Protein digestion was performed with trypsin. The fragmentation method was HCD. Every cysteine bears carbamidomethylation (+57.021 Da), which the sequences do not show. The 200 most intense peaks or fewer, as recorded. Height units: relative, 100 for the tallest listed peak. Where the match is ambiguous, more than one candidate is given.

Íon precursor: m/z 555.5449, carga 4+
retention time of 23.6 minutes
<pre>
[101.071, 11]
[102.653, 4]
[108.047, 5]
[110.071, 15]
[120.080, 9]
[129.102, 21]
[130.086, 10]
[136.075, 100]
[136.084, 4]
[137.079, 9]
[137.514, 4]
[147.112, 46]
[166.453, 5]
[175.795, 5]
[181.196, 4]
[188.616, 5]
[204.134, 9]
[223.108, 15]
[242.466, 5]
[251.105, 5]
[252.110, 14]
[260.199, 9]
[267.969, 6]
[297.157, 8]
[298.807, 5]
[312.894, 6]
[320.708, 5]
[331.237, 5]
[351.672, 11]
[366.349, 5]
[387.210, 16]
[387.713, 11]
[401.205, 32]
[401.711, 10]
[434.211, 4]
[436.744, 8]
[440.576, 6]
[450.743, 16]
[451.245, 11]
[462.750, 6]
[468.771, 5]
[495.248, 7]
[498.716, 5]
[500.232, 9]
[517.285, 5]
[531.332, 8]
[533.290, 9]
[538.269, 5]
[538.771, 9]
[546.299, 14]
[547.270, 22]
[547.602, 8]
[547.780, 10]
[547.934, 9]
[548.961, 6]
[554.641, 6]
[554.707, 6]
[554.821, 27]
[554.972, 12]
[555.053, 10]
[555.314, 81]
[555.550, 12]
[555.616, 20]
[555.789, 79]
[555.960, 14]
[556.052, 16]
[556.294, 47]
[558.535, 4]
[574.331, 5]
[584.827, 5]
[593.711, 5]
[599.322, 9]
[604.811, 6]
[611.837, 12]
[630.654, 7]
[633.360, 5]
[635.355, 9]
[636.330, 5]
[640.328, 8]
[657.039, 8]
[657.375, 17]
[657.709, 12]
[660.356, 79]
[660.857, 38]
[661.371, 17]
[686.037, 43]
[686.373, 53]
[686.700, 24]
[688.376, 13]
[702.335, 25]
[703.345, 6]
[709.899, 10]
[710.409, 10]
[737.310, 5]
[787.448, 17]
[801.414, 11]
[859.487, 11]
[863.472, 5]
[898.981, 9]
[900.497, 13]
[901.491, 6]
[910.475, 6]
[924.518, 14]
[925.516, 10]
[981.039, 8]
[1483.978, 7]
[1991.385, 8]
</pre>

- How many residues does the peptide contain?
  21 residues.

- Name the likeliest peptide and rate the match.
  YSGTRHVVPAQVHVNGDAALK
Probability correct: 0.99

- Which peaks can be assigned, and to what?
  136.075 → imm. Y
660.356 → y13(2+)
686.373 → y20(3+)+i
147.112 → y1
686.037 → y20(3+)
660.857 → y13(2+)+i
401.205 → b7(2+)
702.335 → b6
547.270 → b5-18
129.102 → y1-18
657.375 → y19(3+)+i
787.448 → y8
450.743 → b8(2+)
223.108 → a2
110.071 → imm. H
688.376 → y7
555.550 → p(4+)
611.837 → y12(2+)
657.709 → y19(3+)+2i
351.672 → b6(2+)
801.414 → b7
101.071 → imm. Q
451.245 → b8(2+)+i
130.086 → y1-17
401.711 → b7(2+)+i
709.899 → y14(2+)
260.199 → y2
533.290 → int(PAQVH)
137.079 → imm. Y+i
297.157 → int(PAQ)
657.039 → y19(3+)
462.750 → y9(2+)
440.576 → y13(3+)
251.105 → b2
574.331 → y6
331.237 → y3

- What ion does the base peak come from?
  Identity of m/z 136.075: imm. Y - the immonium ion of tyrosine.

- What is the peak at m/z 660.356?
  The peak at m/z 660.356 belongs to y13(2+), i.e. the last 13 residues (PAQVHVNGDAALK), charge 2+.

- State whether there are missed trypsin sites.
  Missed sites: 1, after R5.

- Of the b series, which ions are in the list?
  b2, b6, b7 and b8.